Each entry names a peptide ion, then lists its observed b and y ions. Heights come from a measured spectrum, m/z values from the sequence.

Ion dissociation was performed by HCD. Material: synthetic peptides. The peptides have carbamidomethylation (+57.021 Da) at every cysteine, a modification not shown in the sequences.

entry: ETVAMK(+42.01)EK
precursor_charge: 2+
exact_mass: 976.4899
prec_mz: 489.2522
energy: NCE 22
mz: [147.113, 231.098, 276.155, 289.154, 324.673, 330.166, 374.207, 401.203, 424.731, 446.261, 577.301, 648.339, 747.407, 848.455]
intensity: [5, 15, 11, 1, 11, 4, 27, 3, 3, 67, 70, 100, 36, 2]
annotation: ["y1", "b2", "y2", "y4²⁺", "y5²⁺", "b3", "y6²⁺", "b4", "y7²⁺", "y3", "y4", "y5", "y6", "y7"]

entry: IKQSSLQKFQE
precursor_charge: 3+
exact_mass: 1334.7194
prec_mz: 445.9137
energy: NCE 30
mz: [148.060, 242.186, 272.658, 370.245, 393.229, 396.716, 423.187, 457.277, 530.811, 544.309, 551.282, 611.825, 657.393, 679.341, 785.452, 792.425]
intensity: [100, 30, 12, 22, 4, 5, 24, 10, 6, 67, 64, 42, 15, 70, 8, 11]
annotation: ["y1", "b2", "b5²⁺", "b3", "b7²⁺", "y6²⁺", "y3", "b4", "b9²⁺", "b5", "y4", "y10²⁺", "b6", "y5", "b7", "y6"]

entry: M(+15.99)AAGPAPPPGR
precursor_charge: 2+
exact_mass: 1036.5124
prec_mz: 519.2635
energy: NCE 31
mz: [175.119, 219.080, 262.153, 290.117, 329.193, 346.198, 347.138, 374.709, 426.246, 444.191, 515.228, 523.299, 594.336, 612.281, 691.389, 748.410, 819.447, 890.484]
intensity: [2, 65, 15, 39, 7, 10, 14, 3, 13, 3, 14, 96, 8, 3, 72, 100, 44, 6]
annotation: ["y1", "b2", "y5²⁺", "b3", "y3", "y7²⁺", "b4", "y8²⁺", "y4", "b5", "b6", "y5", "y6", "b7", "y7", "y8", "y9", "y10"]

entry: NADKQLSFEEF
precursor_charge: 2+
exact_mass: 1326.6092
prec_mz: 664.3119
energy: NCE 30
mz: [166.086, 186.087, 295.129, 301.114, 379.196, 424.171, 429.209, 517.251, 557.268, 670.352, 757.384, 904.452, 1033.495, 1162.537]
intensity: [100, 26, 15, 7, 4, 7, 10, 7, 12, 26, 22, 24, 24, 6]
annotation: ["y1", "b2", "y2", "b3", "b7²⁺", "y3", "b4", "b9²⁺", "b5", "b6", "b7", "b8", "b9", "b10"]

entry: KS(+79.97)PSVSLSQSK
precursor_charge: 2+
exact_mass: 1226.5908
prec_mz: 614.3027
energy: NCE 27
mz: [147.113, 234.145, 296.101, 362.203, 449.235, 466.756, 550.255, 562.320, 579.254, 649.352, 748.420, 779.370, 835.452, 932.505, 994.461, 1081.493, 1099.503]
intensity: [8, 12, 38, 4, 14, 13, 3, 6, 4, 31, 8, 5, 4, 100, 3, 3, 12]
annotation: ["y1", "y2", "b2", "y3", "y4", "y9²⁺", "y10²⁺", "y5", "b5", "y6", "y7", "b7", "y8", "y9", "b9", "b10", "y10"]

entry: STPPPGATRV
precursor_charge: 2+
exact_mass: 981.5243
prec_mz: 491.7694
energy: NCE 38
mz: [189.087, 300.677, 349.203, 375.235, 397.730, 446.272, 503.294, 600.346, 697.399, 794.452]
intensity: [4, 43, 96, 1, 19, 2, 16, 100, 52, 21]
annotation: ["b2", "y6²⁺", "y7²⁺", "y3", "y8²⁺", "y4", "y5", "y6", "y7", "y8"]

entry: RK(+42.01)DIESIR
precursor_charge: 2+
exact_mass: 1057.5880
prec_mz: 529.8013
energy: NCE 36
mz: [175.119, 288.203, 327.214, 342.687, 375.235, 386.203, 442.241, 504.278, 555.325, 617.362, 684.367, 732.389, 771.400, 884.484, 902.494]
intensity: [100, 6, 6, 4, 39, 5, 61, 7, 22, 59, 53, 25, 62, 21, 31]
annotation: ["y1", "y2", "b2", "b5²⁺", "y3", "b6²⁺", "b3", "y4", "b4", "y5", "b5", "y6", "b6", "b7", "y7"]

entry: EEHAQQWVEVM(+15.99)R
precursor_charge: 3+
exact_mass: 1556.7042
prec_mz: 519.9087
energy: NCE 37
mz: [175.119, 396.151, 421.223, 467.188, 550.265, 595.247, 649.334, 723.306, 835.413, 909.385]
intensity: [36, 33, 33, 28, 100, 43, 52, 62, 7, 7]
annotation: ["y1", "b3", "y3", "b4", "y4", "b5", "y5", "b6", "y6", "b7"]